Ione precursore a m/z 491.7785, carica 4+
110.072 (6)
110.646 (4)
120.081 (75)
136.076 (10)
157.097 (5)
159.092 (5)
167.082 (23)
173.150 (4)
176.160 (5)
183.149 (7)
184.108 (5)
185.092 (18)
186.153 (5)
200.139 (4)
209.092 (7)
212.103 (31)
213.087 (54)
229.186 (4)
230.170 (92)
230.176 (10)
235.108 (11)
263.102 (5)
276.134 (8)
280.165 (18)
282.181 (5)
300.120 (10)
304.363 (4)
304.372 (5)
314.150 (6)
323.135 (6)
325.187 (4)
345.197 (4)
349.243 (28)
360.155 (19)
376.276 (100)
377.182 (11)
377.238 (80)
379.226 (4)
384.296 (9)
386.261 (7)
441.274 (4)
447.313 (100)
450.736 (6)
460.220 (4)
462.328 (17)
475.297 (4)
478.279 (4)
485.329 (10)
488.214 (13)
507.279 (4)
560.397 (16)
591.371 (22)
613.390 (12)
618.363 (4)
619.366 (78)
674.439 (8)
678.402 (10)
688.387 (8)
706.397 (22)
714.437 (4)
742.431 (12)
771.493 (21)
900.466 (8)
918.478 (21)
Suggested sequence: [+229.1629]-FLESPDFQPNIAK[+229.1629]
Estimated probability: 99%
Chemical formula: C86[13C]8H144N18[15N]2O25
Matched intensity: 81%
Backbone bonds with an ion: 9 of 12
Observed mass: 1963.085 Da
Marked peaks:
376.276,y1
447.313,y2
560.397,y3
674.439,y4
771.493,y5
377.238,b1
619.366,b3
706.397,b4
918.478,b6
688.387,b4-H2O
900.466,b6-H2O
349.243,a1
462.328,a2
591.371,a3
678.402,a4
157.097,internal-SP-CO
167.082,internal-SP-H2O
184.108,internal-PN-CO
185.092,internal-SP
212.103,internal-PN
213.087,internal-PD
235.108,internal-DF-CO
263.102,internal-DF
276.134,internal-FQ
300.120,internal-SPD
325.187,internal-PNI
360.155,internal-PDF
488.214,internal-PDFQ
120.081,Imm-F
230.170,whole tag

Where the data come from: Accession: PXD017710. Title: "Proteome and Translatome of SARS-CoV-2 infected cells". Organism: Homo sapiens. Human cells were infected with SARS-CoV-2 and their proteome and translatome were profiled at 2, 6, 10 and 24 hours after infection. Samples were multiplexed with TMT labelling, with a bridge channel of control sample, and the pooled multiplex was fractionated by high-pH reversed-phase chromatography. The sample: run type: fraction series; material: cells; fraction: 5. enzyme=trypsin. Instrument = Q Exactive HF; fragmentation = HCD.